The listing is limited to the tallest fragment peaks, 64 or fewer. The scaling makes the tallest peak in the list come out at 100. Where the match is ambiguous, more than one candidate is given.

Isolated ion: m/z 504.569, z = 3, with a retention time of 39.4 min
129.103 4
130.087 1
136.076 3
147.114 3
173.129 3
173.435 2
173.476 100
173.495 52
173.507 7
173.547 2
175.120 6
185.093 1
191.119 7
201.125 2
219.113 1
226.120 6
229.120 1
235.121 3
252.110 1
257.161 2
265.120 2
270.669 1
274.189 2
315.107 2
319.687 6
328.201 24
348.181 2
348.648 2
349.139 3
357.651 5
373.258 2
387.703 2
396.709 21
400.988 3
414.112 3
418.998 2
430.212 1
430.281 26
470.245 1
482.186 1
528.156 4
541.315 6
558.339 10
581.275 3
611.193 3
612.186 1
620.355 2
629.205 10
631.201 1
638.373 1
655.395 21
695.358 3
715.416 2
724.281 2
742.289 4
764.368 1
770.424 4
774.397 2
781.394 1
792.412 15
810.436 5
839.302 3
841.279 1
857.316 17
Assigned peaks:
- 175.120: y1 +R
- 274.189: y2 +V
- 373.258: y3 +V
- 430.281: y4 +G
- 558.339: y5 +Q
- 655.395: y6 +P
- 328.201: y6(2+)
- 770.424: y7 +D
- 414.112: b3 +DC[+58.0055]H
- 528.156: b4 +N
- 629.205: b5 +T
- 315.107: b5(2+)
- 742.289: b6 +L
- 857.316: b7 +D
- 257.161: y2-NH3
- 541.315: y5-NH3
- 638.373: y6-NH3
- 319.687: y6-NH3(2+)
- 611.193: b5-H2O
- 724.281: b6-H2O
- 839.302: b7-H2O
Best match: DC[+58.0055]HNTLDPQGVVR, probability 0.99
Modifications: carboxymethylation on C2
Molecular formula: C61H98N20O23S
Calculated monoisotopic mass: 1510.6834 Da
Explained intensity: 36%
Bonds covered: 10 of 12
Neutral mass: 1510.685 Da
Order taken from the database: D1-H3

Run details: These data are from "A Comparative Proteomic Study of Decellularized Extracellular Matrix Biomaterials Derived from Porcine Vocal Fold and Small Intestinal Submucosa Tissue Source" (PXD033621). The material is from Sus scrofa. The sample: material: vocal fold; treatment: decellularized. Proteolysis was carried out with trypsin. MS/MS acquired on Orbitrap Fusion.